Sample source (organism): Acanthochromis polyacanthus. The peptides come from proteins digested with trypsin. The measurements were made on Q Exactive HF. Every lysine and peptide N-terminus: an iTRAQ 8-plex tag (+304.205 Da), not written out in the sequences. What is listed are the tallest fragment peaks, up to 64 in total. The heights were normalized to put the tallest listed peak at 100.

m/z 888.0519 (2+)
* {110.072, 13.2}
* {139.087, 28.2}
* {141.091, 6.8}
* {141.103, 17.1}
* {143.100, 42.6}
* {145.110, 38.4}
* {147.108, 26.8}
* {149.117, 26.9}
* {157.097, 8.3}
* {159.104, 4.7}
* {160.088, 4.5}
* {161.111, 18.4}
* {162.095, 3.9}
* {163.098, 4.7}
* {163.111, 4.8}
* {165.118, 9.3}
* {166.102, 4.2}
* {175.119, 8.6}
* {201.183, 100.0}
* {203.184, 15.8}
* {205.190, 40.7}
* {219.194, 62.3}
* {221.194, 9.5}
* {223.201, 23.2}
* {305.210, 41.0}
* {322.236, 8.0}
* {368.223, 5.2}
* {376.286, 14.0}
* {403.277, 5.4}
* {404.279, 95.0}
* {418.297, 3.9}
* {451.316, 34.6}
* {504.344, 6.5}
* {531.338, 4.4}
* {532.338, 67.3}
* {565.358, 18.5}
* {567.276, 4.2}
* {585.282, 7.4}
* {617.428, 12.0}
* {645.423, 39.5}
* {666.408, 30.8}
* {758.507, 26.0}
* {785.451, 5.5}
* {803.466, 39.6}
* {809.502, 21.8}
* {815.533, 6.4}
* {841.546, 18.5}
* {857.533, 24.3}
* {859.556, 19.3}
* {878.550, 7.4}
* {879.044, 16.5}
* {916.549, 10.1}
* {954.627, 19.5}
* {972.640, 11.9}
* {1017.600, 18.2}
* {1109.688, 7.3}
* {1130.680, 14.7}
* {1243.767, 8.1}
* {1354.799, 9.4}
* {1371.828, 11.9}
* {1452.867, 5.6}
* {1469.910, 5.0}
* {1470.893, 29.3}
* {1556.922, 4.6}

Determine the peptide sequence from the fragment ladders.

With m/z 888.0519 and charge 2+, the precursor has a neutral mass of 1774.089 Da.

y series, read from the C-terminus, beginning at water plus a proton (19.018):
y1 451.316: +432.298 = K(+304.21)
y2 565.358: +114.042 = N
y3 666.408: +101.050 = T
y4 803.466: +137.058 = H
y5 916.549: +113.083 = L/I
y6 1017.600: +101.051 = T
y7 1130.680: +113.080 = L/I
y8 1243.767: +113.087 = L/I
y9 1371.828: +128.061 = Q
From the end of the y ladder to the whole peptide (MH+): 403.27 = V with the terminal +304.21

b ladder (N-terminus first), start = proton (1.007):
b1 404.279: +403.272 = V with the terminal +304.21
b2 532.338: +128.059 = Q
b3 645.423: +113.085 = L/I
b4 758.507: +113.084 = L/I
b5 859.556: +101.049 = T
b6 972.640: +113.084 = L/I
b7 1109.688: +137.048 = H
From the last b ion to the whole peptide (MH+, less water): 647.40 = a gap that this step does not resolve

The assignment is VQILTIHTNK, and calculation gives its mass as 1774.093 Da. The mass differences alone cannot distinguish L from I.

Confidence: very strong, 99%
Peak labels: 404.279 (b1), 532.338 (b2), 305.210 (whole tag), 803.466 (y4), 645.423 (b3), 451.316 (y1), 666.408 (y3), 758.507 (b4), 954.627 (b6-18), 859.556 (b5), 565.358 (y2), 841.546 (b5-18), 1017.600 (y6), 879.044 (precursor-18^2), 1130.680 (y7), 376.286 (a1), 110.072 (imm H), 617.428 (a3), 1371.828 (y9), 972.640 (b6), 916.549 (y5), 1354.799 (y9-17), 1243.767 (y8), 1109.688 (b7), 504.344 (a2), 785.451 (y4-18)